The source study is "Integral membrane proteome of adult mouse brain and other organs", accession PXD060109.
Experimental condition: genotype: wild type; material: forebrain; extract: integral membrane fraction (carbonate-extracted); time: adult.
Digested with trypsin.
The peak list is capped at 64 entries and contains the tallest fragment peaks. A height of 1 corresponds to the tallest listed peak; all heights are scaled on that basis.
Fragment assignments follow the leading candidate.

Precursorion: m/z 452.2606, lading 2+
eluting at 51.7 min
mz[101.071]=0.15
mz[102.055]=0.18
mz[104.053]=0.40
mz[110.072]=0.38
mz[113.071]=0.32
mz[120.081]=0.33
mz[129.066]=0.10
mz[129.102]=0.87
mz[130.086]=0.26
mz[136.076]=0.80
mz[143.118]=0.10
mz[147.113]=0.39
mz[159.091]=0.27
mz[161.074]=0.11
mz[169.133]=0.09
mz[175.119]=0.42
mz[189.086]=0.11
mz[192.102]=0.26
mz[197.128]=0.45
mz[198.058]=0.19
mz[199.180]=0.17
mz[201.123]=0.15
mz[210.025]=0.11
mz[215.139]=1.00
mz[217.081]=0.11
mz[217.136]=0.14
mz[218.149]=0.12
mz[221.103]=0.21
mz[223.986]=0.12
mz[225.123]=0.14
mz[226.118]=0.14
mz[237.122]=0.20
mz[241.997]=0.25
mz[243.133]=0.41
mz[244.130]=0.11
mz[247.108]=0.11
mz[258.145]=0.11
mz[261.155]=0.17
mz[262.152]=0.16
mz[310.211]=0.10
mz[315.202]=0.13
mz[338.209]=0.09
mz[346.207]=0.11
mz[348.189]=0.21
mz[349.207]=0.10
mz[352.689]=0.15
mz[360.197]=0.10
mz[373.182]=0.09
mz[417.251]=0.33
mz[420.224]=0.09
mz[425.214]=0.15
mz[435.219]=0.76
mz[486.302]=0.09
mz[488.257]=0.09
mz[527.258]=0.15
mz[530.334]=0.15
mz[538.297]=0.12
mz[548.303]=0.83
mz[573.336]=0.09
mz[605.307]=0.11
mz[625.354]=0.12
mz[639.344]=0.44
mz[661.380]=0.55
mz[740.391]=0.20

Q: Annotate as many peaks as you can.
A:
| m/z | ion |
|---|---|
| 147.113 | y1 |
| 261.155 | y2 |
| 348.189 | y3 |
| 435.219 | y4 |
| 548.303 | y5 |
| 661.380 | y6 |
| 243.133 | b2 |
| 129.102 | y1-H2O |
| 130.086 | y1-NH3 |
| 244.130 | y2-NH3 |
| 225.123 | b2-H2O |
| 338.209 | b3-H2O |
| 625.354 | b6-H2O |
| 102.055 | a1 |
| 215.139 | a2 |

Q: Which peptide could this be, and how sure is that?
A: ELILSSNK [99%]

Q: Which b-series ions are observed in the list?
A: b2.

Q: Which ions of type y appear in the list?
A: y1, y2, y3, y4, y5 and y6.

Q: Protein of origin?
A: Leucine-rich repeat transmembrane neuronal protein 2 (Lrrtm2, Q8BGA3), residues 113 to 120; it is shared, with other genes numbering 1.